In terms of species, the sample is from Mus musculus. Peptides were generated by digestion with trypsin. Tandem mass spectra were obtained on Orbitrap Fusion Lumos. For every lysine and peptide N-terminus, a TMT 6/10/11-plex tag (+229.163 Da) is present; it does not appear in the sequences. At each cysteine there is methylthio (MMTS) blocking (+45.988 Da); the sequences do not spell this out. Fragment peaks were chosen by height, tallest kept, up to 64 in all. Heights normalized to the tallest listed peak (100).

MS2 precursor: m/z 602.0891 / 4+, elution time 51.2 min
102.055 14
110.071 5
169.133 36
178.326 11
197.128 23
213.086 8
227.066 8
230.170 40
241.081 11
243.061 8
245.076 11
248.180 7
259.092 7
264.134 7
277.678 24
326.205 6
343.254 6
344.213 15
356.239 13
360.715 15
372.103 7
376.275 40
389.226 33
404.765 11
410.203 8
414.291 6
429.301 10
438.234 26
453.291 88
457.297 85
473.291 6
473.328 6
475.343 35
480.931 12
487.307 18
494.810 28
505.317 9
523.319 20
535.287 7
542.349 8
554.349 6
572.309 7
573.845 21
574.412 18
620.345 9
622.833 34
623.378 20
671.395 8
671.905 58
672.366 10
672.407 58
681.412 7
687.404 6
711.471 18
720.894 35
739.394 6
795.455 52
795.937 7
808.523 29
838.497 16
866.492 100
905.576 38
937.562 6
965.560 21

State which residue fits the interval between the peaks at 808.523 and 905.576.
The observed gap, 97.053, agrees with the residue mass of proline (P), 97.053.

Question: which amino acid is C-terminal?
K, lysine.

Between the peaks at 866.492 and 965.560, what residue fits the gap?
Measured gap 99.068 versus residue mass 99.068: a match to valine (V).

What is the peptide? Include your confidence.
NLPPSGAVPVTGT(+79.97)PPHVVK 0.99

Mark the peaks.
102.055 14 ?
110.071 5 immonium H
169.133 36 internal-VP-CO
178.326 11 ?
197.128 23 internal-VP
213.086 8 ?
227.066 8 ?
230.170 40 whole tag
241.081 11 ?
243.061 8 ?
245.076 11 ?
248.180 7 ?
259.092 7 ?
264.134 7 ?
277.678 24 ?
326.205 6 ?
343.254 6 ?
344.213 15 b1
356.239 13 y4^2
360.715 15 ?
372.103 7 ?
376.275 40 y1
389.226 33 ?
404.765 11 y5^2
410.203 8 internal-PPSGA
414.291 6 ?
429.301 10 a2
438.234 26 ?
453.291 88 y6^2
457.297 85 b2
473.291 6 ?
473.328 6 ?
475.343 35 y2
480.931 12 y11^3
487.307 18 ?
494.810 28 y7-H3PO4^2
505.317 9 ?
523.319 20 y8-H3PO4^2
535.287 7 y7-NH3^2
542.349 8 ?
554.349 6 b3
572.309 7 y8^2
573.845 21 y9-H3PO4^2
574.412 18 y3
620.345 9 ?
622.833 34 y9^2
623.378 20 y10-H3PO4^2
671.395 8 ?
671.905 58 y11-H3PO4^2
672.366 10 y10^2
672.407 58 y11-H3PO4^2 isotope
681.412 7 ?
687.404 6 ?
711.471 18 y4
720.894 35 y11^2
739.394 6 ?
795.455 52 b6
795.937 7 ?
808.523 29 y5
838.497 16 a7
866.492 100 b7
905.576 38 y6
937.562 6 a8
965.560 21 b8

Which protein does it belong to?
Ras GTPase-activating protein-binding protein 1 (G3bp1, P97855), residues 256 to 274.